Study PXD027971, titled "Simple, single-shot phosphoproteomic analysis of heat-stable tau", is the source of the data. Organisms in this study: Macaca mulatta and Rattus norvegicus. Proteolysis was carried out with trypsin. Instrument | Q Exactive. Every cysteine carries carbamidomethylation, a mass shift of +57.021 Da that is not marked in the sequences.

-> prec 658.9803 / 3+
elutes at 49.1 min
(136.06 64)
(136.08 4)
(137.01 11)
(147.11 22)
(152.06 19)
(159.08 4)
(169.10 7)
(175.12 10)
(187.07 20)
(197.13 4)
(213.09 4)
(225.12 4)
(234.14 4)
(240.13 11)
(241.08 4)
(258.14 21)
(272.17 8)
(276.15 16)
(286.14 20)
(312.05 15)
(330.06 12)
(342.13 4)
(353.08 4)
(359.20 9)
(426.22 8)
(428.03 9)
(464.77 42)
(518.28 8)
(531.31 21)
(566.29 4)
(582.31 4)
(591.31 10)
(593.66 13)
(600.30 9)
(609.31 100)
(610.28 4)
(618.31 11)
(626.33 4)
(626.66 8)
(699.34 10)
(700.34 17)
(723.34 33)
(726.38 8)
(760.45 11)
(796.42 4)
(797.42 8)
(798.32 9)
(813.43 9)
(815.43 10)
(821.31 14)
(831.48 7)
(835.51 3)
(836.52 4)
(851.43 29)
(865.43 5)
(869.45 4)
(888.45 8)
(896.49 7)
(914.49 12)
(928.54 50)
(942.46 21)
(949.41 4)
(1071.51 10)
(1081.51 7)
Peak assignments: y1 +K 147.11, y2 +S 234.14, y5 +PLS 531.31, y7 +TK 760.45, y8 +A 831.48, y9 +P 928.54, y9 2+ 464.77, b2 +AD 187.07, b7-H3PO4 821.31, b8-H3PO4 949.41, a2 159.08
Top hit: ADS[Phospho]RES[Phospho]LKPATKPLSSK
ID confidence: 0.99
Modifications: phosphorylation on S3 and phosphorylation on S6 | Formula: C77H137N23O33P2 | Monoisotopic mass: 1973.9224 Da | Error: -1.7 ppm | Intensity explained: 23% | Cleavages seen: 7 of 16 | Protein's organism: Rattus norvegicus | Neutral mass: 1973.919 Da